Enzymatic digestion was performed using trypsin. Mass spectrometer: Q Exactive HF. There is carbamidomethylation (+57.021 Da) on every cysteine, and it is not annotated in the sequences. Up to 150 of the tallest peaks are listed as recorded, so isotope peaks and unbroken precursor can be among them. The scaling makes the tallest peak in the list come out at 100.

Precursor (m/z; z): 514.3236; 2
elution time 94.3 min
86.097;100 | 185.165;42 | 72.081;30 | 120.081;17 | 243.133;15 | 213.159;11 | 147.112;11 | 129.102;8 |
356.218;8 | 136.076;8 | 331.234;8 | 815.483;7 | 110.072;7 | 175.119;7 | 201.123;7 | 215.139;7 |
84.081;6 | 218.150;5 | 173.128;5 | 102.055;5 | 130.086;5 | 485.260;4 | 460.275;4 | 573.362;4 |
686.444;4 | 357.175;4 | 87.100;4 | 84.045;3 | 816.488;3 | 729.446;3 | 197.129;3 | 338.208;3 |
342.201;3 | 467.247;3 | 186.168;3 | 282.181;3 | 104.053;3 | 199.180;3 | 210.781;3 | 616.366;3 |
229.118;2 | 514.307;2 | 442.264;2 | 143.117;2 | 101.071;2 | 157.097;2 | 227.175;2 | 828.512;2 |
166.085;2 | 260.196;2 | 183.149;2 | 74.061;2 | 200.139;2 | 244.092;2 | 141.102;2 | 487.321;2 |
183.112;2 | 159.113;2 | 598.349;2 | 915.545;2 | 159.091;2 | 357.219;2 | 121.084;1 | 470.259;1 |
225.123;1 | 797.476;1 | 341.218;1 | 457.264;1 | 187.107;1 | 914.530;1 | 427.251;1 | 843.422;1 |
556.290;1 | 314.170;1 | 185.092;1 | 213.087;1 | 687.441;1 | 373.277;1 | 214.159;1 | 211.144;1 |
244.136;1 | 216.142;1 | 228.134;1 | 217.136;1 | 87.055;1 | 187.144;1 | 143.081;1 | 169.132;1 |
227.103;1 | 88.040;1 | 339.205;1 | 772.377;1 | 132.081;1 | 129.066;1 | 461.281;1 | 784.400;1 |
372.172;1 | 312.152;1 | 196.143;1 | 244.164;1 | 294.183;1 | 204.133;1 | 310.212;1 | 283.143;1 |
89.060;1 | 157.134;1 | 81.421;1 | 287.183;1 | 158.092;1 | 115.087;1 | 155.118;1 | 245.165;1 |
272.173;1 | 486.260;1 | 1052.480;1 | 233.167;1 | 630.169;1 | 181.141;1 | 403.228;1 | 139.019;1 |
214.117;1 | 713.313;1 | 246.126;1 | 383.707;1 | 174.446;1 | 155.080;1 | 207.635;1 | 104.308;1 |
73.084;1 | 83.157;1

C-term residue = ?
K (lysine).

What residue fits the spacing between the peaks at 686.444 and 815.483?
Subtraction gives 129.039, which matches the residue mass of glutamate (E) (129.043).

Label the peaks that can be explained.
147.112	y1
218.150	y2
331.234	y3
460.275	y4
573.362	y5
287.183	y5²⁺
686.444	y6
815.483	y7
213.159	b2
342.201	b3
129.102	y1-H2O
130.086	y1-NH3
200.139	y2-H2O
201.123	y2-NH3
442.264	y4-H2O
797.476	y7-H2O
185.165	a2
199.180	int(LL-CO)
215.139	int(EL-CO)
225.123	int(EL-H2O)
227.175	int(LL)
229.118	int(VE)
243.133	int(EL)
314.170	int(ELA)
338.208	int(ELL-H2O)
356.218	int(ELL)
427.251	int(LELA)
485.260	int(ELLE)
72.081	imm V
84.045	imm E-H2O
84.081	imm K-NH3
86.097	imm L/I
102.055	imm E
73.084	imm V+i
87.100	imm L/I+i
186.168	a2+i
216.142	int(EL-CO)+i
244.136	int(EL)+i
357.219	int(ELL)+i
461.281	y4+i
486.260	int(ELLE)+i
687.441	y6+i
816.488	y7+i

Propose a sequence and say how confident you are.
{"LVELLELAK": "99%"}

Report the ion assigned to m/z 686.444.
The identity of the m/z 686.444 peak is y6: the last 6 residues (LLELAK), charge 1+.

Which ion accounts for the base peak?
The peak at m/z 86.097 comes from imm L/I, that is, the immonium ion of leucine or isoleucine.

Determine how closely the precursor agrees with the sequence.
The mass error is +0.1 ppm, as the calculated m/z is 514.3235.